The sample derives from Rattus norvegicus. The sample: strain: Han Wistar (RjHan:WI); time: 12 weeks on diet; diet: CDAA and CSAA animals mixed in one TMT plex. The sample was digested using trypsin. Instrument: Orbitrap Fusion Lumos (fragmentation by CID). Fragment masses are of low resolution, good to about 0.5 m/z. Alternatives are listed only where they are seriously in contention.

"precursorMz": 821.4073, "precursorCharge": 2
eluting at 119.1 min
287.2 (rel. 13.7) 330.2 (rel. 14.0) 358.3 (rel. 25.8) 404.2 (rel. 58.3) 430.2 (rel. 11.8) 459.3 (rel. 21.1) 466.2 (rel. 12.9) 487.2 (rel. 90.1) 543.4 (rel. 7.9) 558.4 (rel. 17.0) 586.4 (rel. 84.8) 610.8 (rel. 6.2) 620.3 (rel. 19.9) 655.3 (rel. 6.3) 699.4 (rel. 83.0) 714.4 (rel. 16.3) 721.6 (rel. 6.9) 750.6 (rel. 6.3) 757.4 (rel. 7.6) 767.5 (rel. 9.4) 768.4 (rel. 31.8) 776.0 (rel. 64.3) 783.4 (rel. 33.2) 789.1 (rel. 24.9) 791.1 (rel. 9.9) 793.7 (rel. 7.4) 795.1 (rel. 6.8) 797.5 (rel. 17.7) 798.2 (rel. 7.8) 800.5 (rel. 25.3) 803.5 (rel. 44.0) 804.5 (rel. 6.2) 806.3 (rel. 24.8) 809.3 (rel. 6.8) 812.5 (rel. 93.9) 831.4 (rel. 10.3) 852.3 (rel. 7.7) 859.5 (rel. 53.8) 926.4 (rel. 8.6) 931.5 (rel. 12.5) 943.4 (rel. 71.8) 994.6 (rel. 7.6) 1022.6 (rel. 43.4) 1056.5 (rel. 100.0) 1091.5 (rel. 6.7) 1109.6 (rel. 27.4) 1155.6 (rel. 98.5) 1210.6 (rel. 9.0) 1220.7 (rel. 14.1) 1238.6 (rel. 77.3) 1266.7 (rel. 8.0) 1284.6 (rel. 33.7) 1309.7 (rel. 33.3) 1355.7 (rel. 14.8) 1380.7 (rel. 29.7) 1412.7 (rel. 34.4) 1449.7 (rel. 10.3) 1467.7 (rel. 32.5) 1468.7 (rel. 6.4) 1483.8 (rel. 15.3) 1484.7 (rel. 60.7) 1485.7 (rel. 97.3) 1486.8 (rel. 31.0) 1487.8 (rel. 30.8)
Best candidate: [TMT6plex]-GAEVLC[Carbamidomethyl]YSEAASR
Match probability: 0.99
Elemental formula: C66[13C]4H113N18[15N]O24S
Theoretical neutral mass: 1640.8031 Da
Precursor error: -1.9 ppm
Cleavages seen: 12 of 12
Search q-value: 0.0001
Protein: Metalloreductase STEAP4 (Steap4, Q4V8K1)
Protein's organism: Rattus norvegicus
Neutral mass: 1640.800 Da
Assignments: [(287.2, "b1"), (330.2, "a2"), (358.3, "b2"), (404.2, "y4"), (459.3, "a3"), (487.2, "b3"), (558.4, "a4"), (586.4, "b4"), (620.3, "y6"), (699.4, "b5"), (783.4, "y7"), (812.5, "precursor-H2O^2"), (831.4, "a6"), (859.5, "b6"), (926.4, "y8-NH3"), (943.4, "y8"), (994.6, "a7"), (1022.6, "b7"), (1056.5, "y9"), (1091.5, "b8-H2O"), (1109.6, "b8"), (1155.6, "y10"), (1210.6, "a9"), (1220.7, "b9-H2O"), (1238.6, "b9"), (1266.7, "y11-H2O"), (1284.6, "y11"), (1309.7, "b10"), (1355.7, "y12"), (1380.7, "b11"), (1449.7, "b12-H2O"), (1467.7, "b12"), (1468.7, "b12 isotope")]